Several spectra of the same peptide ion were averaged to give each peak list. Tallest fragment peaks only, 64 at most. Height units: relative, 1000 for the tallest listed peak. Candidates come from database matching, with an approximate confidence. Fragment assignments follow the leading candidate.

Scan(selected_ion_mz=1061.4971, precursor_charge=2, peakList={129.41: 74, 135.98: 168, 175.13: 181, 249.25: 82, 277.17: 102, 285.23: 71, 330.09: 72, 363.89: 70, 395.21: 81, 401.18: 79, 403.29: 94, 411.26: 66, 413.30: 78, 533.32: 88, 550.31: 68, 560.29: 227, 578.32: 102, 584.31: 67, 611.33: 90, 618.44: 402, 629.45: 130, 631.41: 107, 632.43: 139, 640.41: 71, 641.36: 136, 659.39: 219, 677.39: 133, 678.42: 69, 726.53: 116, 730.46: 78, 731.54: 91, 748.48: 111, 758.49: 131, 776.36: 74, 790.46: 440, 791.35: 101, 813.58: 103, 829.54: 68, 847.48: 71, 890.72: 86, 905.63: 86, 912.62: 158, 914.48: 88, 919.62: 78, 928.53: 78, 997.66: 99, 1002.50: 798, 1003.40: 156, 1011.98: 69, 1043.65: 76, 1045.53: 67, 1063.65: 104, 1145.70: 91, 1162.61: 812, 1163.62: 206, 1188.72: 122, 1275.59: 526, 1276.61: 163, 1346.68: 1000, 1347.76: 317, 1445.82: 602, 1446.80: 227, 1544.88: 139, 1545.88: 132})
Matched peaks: 1346.68 [y12], 1162.61 [y10], 1002.50 [y9], 1445.82 [y13], 1275.59 [y11], 790.46 [y7], 618.44 [y5], 1347.76 [y12 13C], 1446.80 [y13 13C], 560.29 [b7-H2O], 659.39 [b8-H2O], 1163.62 [y10 13C], 175.13 [y1], 1276.61 [y11 13C], 1003.40 [y9 13C], 1544.88 [y14], 677.39 [b8], 1545.88 [y14 13C], 758.49 [b9-H2O], 629.45 [y11-H2O²⁺], 748.48 [a9], 578.32 [b7], 791.35 [y7 13C], 403.29 [y3], 905.63 [y8], 249.25 [b2], 928.53 [y19-H2O²⁺], 776.36 [b9], 847.48 [b10], 678.42 [b8 13C], 550.31 [a7], 829.54 [b10-H2O]
Suggested sequence: FTGSGGAVVALC(cam)PDGDSQVER
Posterior probability: 99%
Matched intensity: 73%
Backbone bonds with an ion: 12 of 20

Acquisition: The sample material stems from Zea mays. Tandem mass spectra were obtained by HCD. Fragments were measured at unit resolution, so match them within 0.5 m/z.